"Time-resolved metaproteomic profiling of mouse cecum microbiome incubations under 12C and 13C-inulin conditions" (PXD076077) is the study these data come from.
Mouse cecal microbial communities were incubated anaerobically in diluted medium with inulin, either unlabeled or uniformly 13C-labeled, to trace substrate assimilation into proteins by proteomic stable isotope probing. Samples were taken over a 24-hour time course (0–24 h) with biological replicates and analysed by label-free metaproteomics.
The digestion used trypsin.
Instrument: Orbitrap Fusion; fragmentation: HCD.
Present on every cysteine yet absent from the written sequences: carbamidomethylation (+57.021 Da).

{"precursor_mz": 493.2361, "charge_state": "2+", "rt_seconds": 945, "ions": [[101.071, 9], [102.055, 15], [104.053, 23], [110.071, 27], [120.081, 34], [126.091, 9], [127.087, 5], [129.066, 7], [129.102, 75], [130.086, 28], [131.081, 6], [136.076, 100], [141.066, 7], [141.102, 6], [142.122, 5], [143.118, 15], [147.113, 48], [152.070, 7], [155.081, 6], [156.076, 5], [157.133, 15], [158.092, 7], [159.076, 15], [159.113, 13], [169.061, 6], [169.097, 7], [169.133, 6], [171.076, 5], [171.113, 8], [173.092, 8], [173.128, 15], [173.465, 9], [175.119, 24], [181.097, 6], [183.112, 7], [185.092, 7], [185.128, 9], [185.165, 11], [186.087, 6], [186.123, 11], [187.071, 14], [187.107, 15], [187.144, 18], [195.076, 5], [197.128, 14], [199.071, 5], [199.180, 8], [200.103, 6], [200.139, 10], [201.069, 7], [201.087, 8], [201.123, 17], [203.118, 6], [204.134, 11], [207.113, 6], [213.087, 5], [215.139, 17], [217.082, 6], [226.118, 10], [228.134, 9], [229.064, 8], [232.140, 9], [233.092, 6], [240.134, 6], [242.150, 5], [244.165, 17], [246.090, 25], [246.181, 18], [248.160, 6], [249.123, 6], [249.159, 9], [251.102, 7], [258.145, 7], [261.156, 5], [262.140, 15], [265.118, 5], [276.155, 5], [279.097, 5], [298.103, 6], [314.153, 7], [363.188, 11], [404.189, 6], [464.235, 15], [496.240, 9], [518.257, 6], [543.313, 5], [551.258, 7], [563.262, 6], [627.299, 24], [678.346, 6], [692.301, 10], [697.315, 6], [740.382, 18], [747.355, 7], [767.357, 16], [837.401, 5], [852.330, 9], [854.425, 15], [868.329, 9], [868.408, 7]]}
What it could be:
  MNIYTTDK (confident)
Mods: none | Formula: C42H68N10O15S | Precursor error: -1.0 ppm | Share of listed intensity explained: 35% | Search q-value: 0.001 | Order not fixed by the main ion series: none
Assigned peaks: 104.053 (imm. M), 129.102 (y1-H2O), 130.086 (y1-NH3), 136.076 (imm. Y), 147.113 (y1), 229.064 (b2-NH3), 246.090 (b2), 262.140 (y2), 314.153 (y5++), 363.188 (y3), 464.235 (y4), 627.299 (y5), 740.382 (y6), 837.401 (y7-NH3), 854.425 (y7)